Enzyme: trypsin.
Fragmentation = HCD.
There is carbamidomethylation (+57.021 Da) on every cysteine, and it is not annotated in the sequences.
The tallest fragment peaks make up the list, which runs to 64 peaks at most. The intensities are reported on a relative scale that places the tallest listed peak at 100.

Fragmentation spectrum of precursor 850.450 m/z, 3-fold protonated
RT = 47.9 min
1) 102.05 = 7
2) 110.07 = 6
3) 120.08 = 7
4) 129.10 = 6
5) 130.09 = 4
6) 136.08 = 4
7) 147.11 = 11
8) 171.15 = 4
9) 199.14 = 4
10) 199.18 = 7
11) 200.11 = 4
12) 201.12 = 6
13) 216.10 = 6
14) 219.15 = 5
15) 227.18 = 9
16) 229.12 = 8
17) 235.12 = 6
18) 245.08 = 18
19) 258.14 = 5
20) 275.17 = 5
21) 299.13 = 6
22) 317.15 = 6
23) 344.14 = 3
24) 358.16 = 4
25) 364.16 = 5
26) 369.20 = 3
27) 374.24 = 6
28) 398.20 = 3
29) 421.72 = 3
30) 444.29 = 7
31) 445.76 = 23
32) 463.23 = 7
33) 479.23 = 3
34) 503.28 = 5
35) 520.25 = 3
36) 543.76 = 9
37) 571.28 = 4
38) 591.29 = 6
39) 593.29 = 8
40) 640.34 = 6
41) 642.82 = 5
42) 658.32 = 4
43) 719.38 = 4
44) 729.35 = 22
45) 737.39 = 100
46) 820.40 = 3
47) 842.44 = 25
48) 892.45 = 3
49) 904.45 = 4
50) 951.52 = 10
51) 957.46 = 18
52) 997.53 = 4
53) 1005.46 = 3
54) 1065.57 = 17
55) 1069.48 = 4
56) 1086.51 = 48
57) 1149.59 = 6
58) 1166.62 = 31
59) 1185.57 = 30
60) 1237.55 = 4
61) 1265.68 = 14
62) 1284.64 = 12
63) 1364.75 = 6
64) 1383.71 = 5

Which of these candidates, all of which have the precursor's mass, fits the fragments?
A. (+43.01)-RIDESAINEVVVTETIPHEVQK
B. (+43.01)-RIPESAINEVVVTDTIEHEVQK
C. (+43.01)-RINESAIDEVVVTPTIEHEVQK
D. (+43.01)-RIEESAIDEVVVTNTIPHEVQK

Candidate D, (+43.01)-RIEESAIDEVVVTNTIPHEVQK. The number of matched b and y ions is 9 for A, 6 for B, 7 for C and 27 for D.

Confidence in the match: 99%
Peak assignments: imm. E 102.05 | imm. H 110.07 | y1-H2O 129.10 | y1-NH3 130.09 | y1 147.11 | int(VV-CO) 171.15 | int(VV) 199.14 | b1 200.11 | int(VT) 201.12 | int(TN) 216.10 | int(ID) 229.12 | int(PH) 235.12 | int(DE) 245.08 | y2-NH3 258.14 | y2 275.17 | int(TNT-H2O) 299.13 | int(TNT) 317.15 | int(DEV) 344.14 | int(IDE) 358.16 | int(PHE) 364.16 | y6++ 369.20 | y3 374.24 | b7++ 421.72 | int(PHEV) 463.23 | b8++ 479.23 | y4 503.28 | b9++ 543.76 | b4 571.28 | int(PHEVQ) 591.29 | b10++ 593.29 | y5 640.34 | b11++ 642.82 | b5 658.32 | y6-H2O 719.38 | b6 729.35 | y6 737.39 | b7 842.44 | y8 951.52 | b8 957.46 | y9 1065.57 | b9-NH3 1069.48 | b9 1086.51 | y10-NH3 1149.59 | y10 1166.62 | b10 1185.57 | y11 1265.68 | b11 1284.64 | y12 1364.75 | b12 1383.71